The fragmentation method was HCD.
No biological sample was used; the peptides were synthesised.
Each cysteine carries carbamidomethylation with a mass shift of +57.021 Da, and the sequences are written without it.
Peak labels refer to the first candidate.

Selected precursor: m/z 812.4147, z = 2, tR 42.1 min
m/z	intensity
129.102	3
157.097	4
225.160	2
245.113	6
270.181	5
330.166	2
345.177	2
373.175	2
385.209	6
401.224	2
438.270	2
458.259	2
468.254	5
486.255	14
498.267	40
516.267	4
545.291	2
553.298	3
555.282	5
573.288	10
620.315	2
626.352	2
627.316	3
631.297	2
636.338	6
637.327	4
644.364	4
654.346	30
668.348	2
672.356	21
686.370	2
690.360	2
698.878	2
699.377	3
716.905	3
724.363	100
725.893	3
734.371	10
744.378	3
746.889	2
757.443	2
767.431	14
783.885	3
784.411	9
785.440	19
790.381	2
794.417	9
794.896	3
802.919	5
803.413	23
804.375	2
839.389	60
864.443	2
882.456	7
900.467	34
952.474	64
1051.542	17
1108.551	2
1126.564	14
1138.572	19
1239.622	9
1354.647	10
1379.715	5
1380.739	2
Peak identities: 245.11 is y2 +PE; 498.27 is y4 +PR; 627.32 is y5 +E; 724.36 is y6 +P; 839.39 is y7 +D; 952.47 is y8 +L; 1051.54 is y9 +V; 1138.57 is y10 +S; 1239.62 is y11 +T; 620.32 is y11++; 1354.65 is y12 +D; 734.37 is y13++ +L; 157.10 is b2 +GV; 270.18 is b3 +L; 385.21 is b4 +D; 486.26 is b5 +T; 573.29 is b6 +S; 672.36 is b7 +V; 785.44 is b8 +L; 900.47 is b9 +D; 1126.56 is b11 +PE; 1379.72 is b13 +PR; 690.36 is b13++; 555.28 is b6-H2O; 654.35 is b7-H2O; 767.43 is b8-H2O; 882.46 is b9-H2O; 1108.55 is b11-H2O; 129.10 is a2; 458.26 is a5; 545.29 is a6; 644.36 is a7; 757.44 is a8; 803.41 is prec-H2O++; 330.17 is internal LDT
Candidate sequences: {"GVLDTSVLDPEPRPE": "near certain, 99%"}
Modified residues: none | Elemental formula: C70H114N18O26 | Theoretical neutral mass: 1622.8152 Da | Precursor neutral mass: 1622.815 Da | Residues whose order the peaks leave open: G1-V2, P12-R13, P14-E15